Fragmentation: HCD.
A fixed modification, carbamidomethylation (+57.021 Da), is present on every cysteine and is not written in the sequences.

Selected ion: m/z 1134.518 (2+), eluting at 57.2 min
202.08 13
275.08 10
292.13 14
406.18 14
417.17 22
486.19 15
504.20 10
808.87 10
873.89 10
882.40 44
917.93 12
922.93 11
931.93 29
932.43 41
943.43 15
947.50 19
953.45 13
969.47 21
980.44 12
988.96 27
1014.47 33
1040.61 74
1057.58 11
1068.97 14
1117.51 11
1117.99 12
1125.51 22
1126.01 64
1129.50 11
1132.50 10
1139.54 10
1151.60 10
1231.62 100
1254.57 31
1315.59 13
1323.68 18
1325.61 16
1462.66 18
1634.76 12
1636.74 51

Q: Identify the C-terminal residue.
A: L/I, that is, leucine or isoleucine.

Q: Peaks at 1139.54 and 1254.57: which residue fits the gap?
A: The difference is 115.03, which corresponds to aspartate (D), residue mass 115.03.

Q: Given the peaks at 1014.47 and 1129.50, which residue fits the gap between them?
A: Spacing 115.03 -> aspartate (D), residue mass 115.03.

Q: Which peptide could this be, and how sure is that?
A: SNNTSKPSHSVDAHTAEVNCL
How sure: 99%

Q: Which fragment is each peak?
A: 292.13 y_2, 406.18 y_3, 943.43 y_8, 1014.47 y_9, 1129.50 y_10, 1315.59 y_12, 1636.74 y_15, 202.08 b_2, 417.17 b_4, 504.20 b_5, 953.45 b_9, 1139.54 b_11, 1254.57 b_12, 1325.61 b_13, 1462.66 b_14, 1634.76 b_16, 882.40 b_17^2, 931.93 b_18^2, 988.96 b_19^2, 1068.97 b_20^2, 917.93 y_17-NH3^2, 486.19 b_5-H2O, 808.87 b_16-H2O^2, 873.89 b_17-NH3^2, 922.93 b_18-H2O^2, 980.44 b_19-NH3^2, 1125.51 precursor-H2O^2, 1126.01 precursor-NH3^2, 275.08 internal-NC, 932.43 b_18^2 iso1

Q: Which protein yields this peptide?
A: Histone-binding protein RBBP4 (RBBP4, Q09028), residues 259 to 279.